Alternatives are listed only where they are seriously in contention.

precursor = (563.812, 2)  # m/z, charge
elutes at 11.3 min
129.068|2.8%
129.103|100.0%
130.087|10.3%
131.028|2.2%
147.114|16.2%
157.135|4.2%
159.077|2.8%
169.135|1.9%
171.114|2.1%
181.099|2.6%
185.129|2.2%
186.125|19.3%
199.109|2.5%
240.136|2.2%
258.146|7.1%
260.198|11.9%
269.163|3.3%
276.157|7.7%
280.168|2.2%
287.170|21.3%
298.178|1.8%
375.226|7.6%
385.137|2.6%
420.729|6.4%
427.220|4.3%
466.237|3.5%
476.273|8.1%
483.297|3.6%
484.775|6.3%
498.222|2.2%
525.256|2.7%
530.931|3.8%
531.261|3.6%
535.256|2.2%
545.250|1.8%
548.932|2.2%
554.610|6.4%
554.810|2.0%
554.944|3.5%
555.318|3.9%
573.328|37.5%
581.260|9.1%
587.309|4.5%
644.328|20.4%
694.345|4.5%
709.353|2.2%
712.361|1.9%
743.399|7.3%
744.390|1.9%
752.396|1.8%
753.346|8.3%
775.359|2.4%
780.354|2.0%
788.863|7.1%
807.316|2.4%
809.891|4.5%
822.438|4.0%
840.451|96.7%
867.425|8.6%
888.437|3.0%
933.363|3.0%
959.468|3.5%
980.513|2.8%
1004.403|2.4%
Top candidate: TGKPVGPDDLK - high
Order taken from the database: T1-G2, P7-D8
What each peak is:
m/z 129.103: y1-H2O
m/z 130.087: y1-NH3
m/z 147.114: y1
m/z 159.077: b2
m/z 186.125: internal GK
m/z 260.198: y2
m/z 269.163: b3-H2O
m/z 287.170: b3
m/z 375.226: y3
m/z 385.137: internal GPDD
m/z 420.729: y8 2+
m/z 483.297: b5
m/z 484.775: y9 2+
m/z 554.810: prec-H2O 2+
m/z 581.260: internal PVGPDD
m/z 587.309: y5
m/z 644.328: y6
m/z 743.399: y7
m/z 752.396: b8
m/z 822.438: y8-H2O
m/z 840.451: y8
m/z 867.425: b9
m/z 980.513: b10

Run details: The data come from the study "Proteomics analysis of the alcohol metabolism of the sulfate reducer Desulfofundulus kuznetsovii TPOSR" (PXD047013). The sample was taken from Desulfofundulus sp. TPOSR. Conditions of this sample: strain: TPOSR (DSM 110707); genome: GCF_011393055.1; material: cells; treatment: methanol (20 mM) as electron donor; time: mid-exponential phase. The peptides result from digestion with trypsin. The spectra come from Orbitrap Exploris 480, and fragmentation was by HCD.